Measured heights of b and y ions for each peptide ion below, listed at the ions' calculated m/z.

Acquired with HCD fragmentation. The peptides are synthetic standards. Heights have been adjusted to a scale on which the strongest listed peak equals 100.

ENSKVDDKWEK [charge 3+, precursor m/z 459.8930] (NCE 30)
[147.113,26] [y1]
[276.155,11] [y2]
[295.668,13] [y4 2+]
[353.182,100] [y5 2+]
[410.695,15] [y6 2+]
[460.230,18] [y7 2+]
[462.235,26] [y3]
[524.277,4] [y8 2+]
[567.793,3] [y9 2+]
[590.330,7] [y4]
[624.815,9] [y10 2+]
[705.357,12] [y5]
[820.384,20] [y6]
[919.452,12] [y7]

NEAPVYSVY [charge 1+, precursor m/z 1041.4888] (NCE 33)
[182.081,4] [y1]
[244.093,93] [b2]
[281.150,16] [y2]
[315.130,100] [b3]
[368.182,2] [y3]
[412.183,44] [b4]
[511.251,21] [b5]
[531.245,10] [y4]
[674.314,12] [b6]
[727.366,25] [y6]
[761.346,9] [b7]
[798.403,4] [y7]

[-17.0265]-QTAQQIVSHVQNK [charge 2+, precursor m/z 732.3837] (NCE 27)
[147.113,13] [y1]
[261.156,35] [y2]
[284.124,8] [b3]
[389.214,30] [y3]
[412.183,52] [b4]
[462.767,2] [y8 2+]
[488.283,24] [y4]
[526.796,11] [y9 2+]
[540.241,95] [b5]
[590.825,9] [y10 2+]
[625.342,39] [y5]
[626.344,18] [y11 2+]
[653.325,59] [b6]
[659.331,1] [b12 2+]
[712.374,100] [y6]
[752.394,12] [b7]
[811.442,95] [y7]
[839.426,2] [b8]
[924.526,52] [y8]
[976.485,9] [b9]
[1052.585,25] [y9]
[1075.553,18] [b10]
[1180.643,2] [y10]
[1203.612,17] [b11]
[1317.655,7] [b12]

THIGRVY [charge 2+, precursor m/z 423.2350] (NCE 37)
[182.081,6] [y1]
[239.114,29] [b2]
[281.150,3] [y2]
[283.164,2] [b5 2+]
[352.198,3] [b3]
[372.711,17] [y6 2+]
[437.251,2] [y3]
[494.272,44] [y4]
[607.356,100] [y5]
[744.415,4] [y6]

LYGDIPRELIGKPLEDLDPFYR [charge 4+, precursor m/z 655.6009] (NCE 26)
[277.155,11] [b2]
[291.655,2] [y4 2+]
[449.203,1] [b4]
[582.303,14] [y4]
[632.814,7] [y10 2+]
[686.705,4] [y17 3+]
[697.330,2] [y5]
[724.400,8] [y18 3+]
[762.742,3] [y19 3+]
[781.750,100] [y20 3+]
[810.414,2] [y6]
[836.104,36] [y21 3+]
[925.441,2] [y7]
[1054.484,1] [y8]
[1264.621,3] [y10]

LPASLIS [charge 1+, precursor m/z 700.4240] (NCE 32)
[211.144,24] [b2]
[219.134,6] [y2]
[282.181,21] [b3]
[369.213,100] [b4]
[482.297,100] [b5]
[587.340,16] [y6]
[595.381,25] [b6]

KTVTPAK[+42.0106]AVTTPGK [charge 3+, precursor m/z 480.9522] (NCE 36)
[147.113,9] [y1]
[204.134,15] [y2]
[230.150,2] [b2]
[301.187,100] [y3]
[329.218,3] [b3]
[384.734,4] [b7 2+]
[402.235,13] [y4]
[420.253,1] [b8 2+]
[430.266,22] [b4]
[503.282,16] [y5]
[598.356,9] [b6]
[602.351,15] [y6]
[673.388,23] [y7]
[768.461,8] [b7]
[839.499,7] [b8]
[843.493,3] [y8]